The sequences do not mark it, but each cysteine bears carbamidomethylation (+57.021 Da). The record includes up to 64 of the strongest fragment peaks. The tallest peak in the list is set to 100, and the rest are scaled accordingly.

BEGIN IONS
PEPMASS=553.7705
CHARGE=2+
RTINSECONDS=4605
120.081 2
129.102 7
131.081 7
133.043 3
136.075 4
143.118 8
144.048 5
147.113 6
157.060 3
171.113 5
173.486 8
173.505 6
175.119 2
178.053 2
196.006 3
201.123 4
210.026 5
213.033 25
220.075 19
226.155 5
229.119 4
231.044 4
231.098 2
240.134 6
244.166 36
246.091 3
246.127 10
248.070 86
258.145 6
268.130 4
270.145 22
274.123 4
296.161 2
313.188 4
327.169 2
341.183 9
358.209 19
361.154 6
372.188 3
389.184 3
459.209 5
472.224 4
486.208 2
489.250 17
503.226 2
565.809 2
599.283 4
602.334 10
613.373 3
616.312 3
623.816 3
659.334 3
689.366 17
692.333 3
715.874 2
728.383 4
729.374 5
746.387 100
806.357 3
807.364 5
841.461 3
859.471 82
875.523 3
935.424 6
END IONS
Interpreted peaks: 147.113 is y1+ +K | 244.166 is y2+ +P | 358.209 is y3+ +N | 489.250 is y4+ +M | 602.334 is y5+ +I | 689.366 is y6+ +S | 746.387 is y7+ +G | 859.471 is y8+ +L | 248.070 is b2+ +SC | 361.154 is b3+ +L | 129.102 is y1-H2O+ | 226.155 is y2-H2O+ | 341.183 is y3-NH3+ | 472.224 is y4-NH3+ | 728.383 is y7-H2O+ | 841.461 is y8-H2O+ | 220.075 is a2+ | 143.118 is internal LG-CO | 171.113 is internal LG | 201.123 is internal SI | 240.134 is internal LGS-H2O | 246.091 is internal MN | 246.127 is internal CL-CO | 258.145 is internal LGS | 274.123 is internal CL | 389.184 is internal GSIM | 133.043 is imm C(cam)
Potential peptides:
1. SCLGSIMNPK	high
Elemental formula: C45H79N13O15S2
Theoretical neutral mass: 1105.5260 Da
Explained intensity: 73%
Bonds covered: 8 of 9
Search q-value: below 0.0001
From protein: Nitric oxide synthase, inducible (Nos2, P29477)
Residues: 108-117
Observed mass: 1105.526 Da

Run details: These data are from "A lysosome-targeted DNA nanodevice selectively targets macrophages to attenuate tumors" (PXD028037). The origin of the sample is Mus musculus. The digest was prepared with trypsin. Instrument: Orbitrap Fusion Lumos; fragmentation: HCD.